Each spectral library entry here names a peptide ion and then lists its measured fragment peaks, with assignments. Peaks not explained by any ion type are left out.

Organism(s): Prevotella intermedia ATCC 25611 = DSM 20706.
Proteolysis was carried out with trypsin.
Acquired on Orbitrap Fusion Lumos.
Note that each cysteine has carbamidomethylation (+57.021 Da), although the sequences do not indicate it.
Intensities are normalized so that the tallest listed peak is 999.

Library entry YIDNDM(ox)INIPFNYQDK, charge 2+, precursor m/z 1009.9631
mz: 129.102; y: 64; id: y1-18
mz: 136.076; y: 150; id: imm. Y
mz: 147.113; y: 58; id: y1
mz: 249.160; y: 166; id: a2
mz: 262.140; y: 81; id: y2
mz: 277.155; y: 82; id: b2
mz: 345.105; y: 92; id: int(DND)
mz: 359.172; y: 62; id: int(PFN)
mz: 372.187; y: 69; id: y3-18
mz: 373.172; y: 77; id: y3-17
mz: 390.199; y: 81; id: y3
mz: 492.140; y: 96; id: int(DNDM(ox))
mz: 522.235; y: 64; id: int(PFNY)
mz: 553.261; y: 123; id: y4
mz: 604.228; y: 87; id: b5-17
mz: 650.294; y: 79; id: int(PFNYQ)
mz: 667.305; y: 150; id: y5
mz: 751.264; y: 81; id: b6-17
mz: 765.322; y: 105; id: int(PFNYQD)
mz: 814.374; y: 98; id: y6
mz: 893.411; y: 76; id: y7-18
mz: 894.399; y: 70; id: y7-17
mz: 911.426; y: 999; id: y7
mz: 995.409; y: 46; id: b8
mz: 1024.511; y: 134; id: y8
mz: 1138.550; y: 129; id: y9
mz: 1251.630; y: 57; id: y10
Estimated probability: 0.99